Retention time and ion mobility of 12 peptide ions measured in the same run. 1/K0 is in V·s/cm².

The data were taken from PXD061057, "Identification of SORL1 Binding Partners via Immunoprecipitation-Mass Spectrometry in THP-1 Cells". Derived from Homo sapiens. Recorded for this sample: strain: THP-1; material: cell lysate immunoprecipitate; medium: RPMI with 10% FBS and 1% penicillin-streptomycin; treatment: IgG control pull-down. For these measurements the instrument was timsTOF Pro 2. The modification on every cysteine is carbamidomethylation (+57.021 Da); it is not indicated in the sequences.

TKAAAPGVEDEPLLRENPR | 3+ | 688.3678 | 16.5 min | 0.943
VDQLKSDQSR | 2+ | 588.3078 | 5.4 min | 0.920
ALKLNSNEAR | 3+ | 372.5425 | 7.9 min | 0.697
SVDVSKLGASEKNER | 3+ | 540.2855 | 10.2 min | 0.837
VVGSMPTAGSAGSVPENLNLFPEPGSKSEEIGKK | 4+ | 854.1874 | 28.8 min | 1.025
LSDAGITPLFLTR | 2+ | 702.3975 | 33.3 min | 0.972
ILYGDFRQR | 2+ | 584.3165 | 16.8 min | 0.901
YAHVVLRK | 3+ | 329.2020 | 7.2 min | 0.673
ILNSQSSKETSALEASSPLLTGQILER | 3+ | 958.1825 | 31.7 min | 1.028
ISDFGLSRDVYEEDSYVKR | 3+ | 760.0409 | 24.0 min | 0.979
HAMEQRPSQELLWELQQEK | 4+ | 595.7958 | 25.0 min | 0.880
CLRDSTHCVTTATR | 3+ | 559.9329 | 7.4 min | 0.797